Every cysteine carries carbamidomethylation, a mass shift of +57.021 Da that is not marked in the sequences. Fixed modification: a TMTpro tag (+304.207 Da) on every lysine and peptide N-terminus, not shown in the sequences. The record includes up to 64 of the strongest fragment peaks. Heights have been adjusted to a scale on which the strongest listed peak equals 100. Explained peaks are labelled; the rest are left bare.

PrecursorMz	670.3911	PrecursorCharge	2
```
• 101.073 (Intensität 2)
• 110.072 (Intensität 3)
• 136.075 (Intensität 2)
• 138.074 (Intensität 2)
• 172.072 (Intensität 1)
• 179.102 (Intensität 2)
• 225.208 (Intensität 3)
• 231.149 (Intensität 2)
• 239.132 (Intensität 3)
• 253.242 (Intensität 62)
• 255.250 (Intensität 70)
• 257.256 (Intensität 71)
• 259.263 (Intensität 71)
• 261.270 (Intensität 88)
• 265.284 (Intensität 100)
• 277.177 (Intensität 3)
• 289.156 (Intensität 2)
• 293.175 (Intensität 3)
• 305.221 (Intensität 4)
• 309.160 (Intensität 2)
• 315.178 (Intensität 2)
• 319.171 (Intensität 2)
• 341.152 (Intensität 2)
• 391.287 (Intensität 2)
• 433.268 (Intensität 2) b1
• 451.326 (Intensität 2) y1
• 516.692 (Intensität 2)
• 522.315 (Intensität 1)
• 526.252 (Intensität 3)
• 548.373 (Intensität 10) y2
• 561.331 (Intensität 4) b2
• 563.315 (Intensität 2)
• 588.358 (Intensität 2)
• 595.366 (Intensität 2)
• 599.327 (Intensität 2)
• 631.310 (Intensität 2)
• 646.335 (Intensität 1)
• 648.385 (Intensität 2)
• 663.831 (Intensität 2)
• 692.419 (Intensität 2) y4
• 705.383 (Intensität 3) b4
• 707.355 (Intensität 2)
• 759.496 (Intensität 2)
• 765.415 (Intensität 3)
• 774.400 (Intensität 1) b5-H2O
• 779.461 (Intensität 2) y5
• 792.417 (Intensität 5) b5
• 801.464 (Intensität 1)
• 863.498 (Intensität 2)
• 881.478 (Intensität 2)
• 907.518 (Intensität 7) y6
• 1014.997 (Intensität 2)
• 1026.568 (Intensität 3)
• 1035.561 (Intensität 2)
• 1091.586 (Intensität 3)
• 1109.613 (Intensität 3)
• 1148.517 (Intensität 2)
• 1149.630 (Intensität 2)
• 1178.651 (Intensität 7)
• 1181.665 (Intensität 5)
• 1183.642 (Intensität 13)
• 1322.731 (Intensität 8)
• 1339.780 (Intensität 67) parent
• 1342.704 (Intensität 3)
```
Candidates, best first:
- QQSGSPK (fairly confident, 90%)
PTMs: only the fixed ones | Chemical formula: C45[13C]14H100N12[15N]4O18 | Monoisotopic mass: 1338.7753 Da | Precursor error: -5.7 ppm | Share of listed intensity explained: 15% | Bond coverage: 6 of 6 | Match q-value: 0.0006 | Observed mass: 1338.768 Da | Order not shown by the fragments: none

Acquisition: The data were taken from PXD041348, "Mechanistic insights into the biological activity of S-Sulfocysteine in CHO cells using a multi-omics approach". Species sampled: Cricetulus griseus. The sample: run type: fraction series; strain: CHO-K1 GS; material: cells; extract: tryptic peptides, high pH reversed-phase fraction; fraction: fraction 3. Proteins were subjected to digestion with trypsin. The peptides were measured on timsTOF Pro.